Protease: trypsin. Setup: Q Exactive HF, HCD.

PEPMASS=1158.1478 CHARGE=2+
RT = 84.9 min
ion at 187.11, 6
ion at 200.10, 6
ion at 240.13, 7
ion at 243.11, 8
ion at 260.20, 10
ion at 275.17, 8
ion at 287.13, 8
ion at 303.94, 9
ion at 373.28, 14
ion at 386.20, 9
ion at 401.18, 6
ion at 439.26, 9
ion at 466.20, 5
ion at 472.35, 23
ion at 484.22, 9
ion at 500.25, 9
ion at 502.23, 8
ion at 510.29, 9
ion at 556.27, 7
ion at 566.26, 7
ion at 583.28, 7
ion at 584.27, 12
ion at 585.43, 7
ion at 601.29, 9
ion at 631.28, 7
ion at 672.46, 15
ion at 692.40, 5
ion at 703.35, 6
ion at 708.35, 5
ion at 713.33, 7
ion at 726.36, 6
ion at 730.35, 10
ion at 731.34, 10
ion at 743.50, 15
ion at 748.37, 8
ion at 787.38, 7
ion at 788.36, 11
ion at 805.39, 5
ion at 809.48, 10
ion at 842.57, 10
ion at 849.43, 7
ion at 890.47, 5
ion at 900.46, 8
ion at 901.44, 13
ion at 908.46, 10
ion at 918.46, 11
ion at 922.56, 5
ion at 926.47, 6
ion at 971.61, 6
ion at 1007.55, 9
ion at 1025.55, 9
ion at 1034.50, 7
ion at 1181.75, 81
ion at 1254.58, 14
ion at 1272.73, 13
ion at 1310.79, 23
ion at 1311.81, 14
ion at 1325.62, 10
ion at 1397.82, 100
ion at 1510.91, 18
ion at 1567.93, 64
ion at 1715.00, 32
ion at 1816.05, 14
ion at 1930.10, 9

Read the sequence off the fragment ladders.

Charge 2+ and m/z 1158.1478 put the neutral mass of the precursor at 2314.281 Da.

y series, C-terminal end first, starting from the mass of water plus a proton (19.018):
y2 260.20: +241.18 = a gap, perhaps K + L/I
y3 373.28: +113.08 = L/I
y4 472.35: +99.07 = V
y5 585.43: +113.08 = L/I
y6 672.46: +87.03 = S
y7 743.50: +71.04 = A
y8 842.57: +99.07 = V
y9 971.61: +129.04 = E
y11 1181.75: +210.14 = a gap, perhaps L/I + P
y12 1310.79: +129.04 = E
y13 1397.82: +87.03 = S
y14 1510.91: +113.09 = L/I
y15 1567.93: +57.02 = G
y16 1715.00: +147.07 = F
y17 1816.05: +101.05 = T
y18 1930.10: +114.05 = N
The last y ion falls 385.19 short of MH+, which corresponds to a gap, left open

Here is the b series, read from the N-terminus and starting from a proton (1.007):
b2 187.11: +186.10 = a gap, perhaps S + V
b4 386.20: +199.09 = a gap, perhaps A + Q
b5 500.25: +114.05 = N
b6 601.29: +101.04 = T
b7 748.37: +147.08 = F
b8 805.39: +57.02 = G
b9 918.46: +113.07 = L/I

Partial sequence: [186.10][199.09]NTFGLSE[210.14]EVASLVL[241.18]. L is written for L/I.

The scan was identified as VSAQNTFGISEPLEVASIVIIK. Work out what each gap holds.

186.10: VS, 186.100 by calculation
199.09: AQ, 199.096 by calculation
210.14: PL, 210.137 by calculation
241.18: IK, 241.179 by calculation
Total: 2314.278 Da calculated, 2314.281 Da from the precursor.

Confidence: secure, 99%
Annotation: y(2)+ = 260.20; y(3)+ = 373.28; y(4)+ = 472.35; y(5)+ = 585.43; y(6)+ = 672.46; y(7)+ = 743.50; y(8)+ = 842.57; y(9)+ = 971.61; y(11)+ = 1181.75; y(12)+ = 1310.79; y(13)+ = 1397.82; y(14)+ = 1510.91; y(15)+ = 1567.93; y(16)+ = 1715.00; y(17)+ = 1816.05; y(18)+ = 1930.10; b(2)+ = 187.11; b(4)+ = 386.20; b(5)+ = 500.25; b(6)+ = 601.29; b(7)+ = 748.37; b(8)+ = 805.39; b(9)+ = 918.46; b(3)-H2O+ = 240.13; b(6)-H2O+ = 583.28; b(6)-NH3+ = 584.27; b(7)-H2O+ = 730.35; b(7)-NH3+ = 731.34; b(8)-H2O+ = 787.38; b(8)-NH3+ = 788.36; b(9)-H2O+ = 900.46; b(9)-NH3+ = 901.44; a(9)+ = 890.47; AQ internal = 200.10; QN internal = 243.11; SAQ internal = 287.13; SAQN internal = 401.18; PLEV internal = 439.26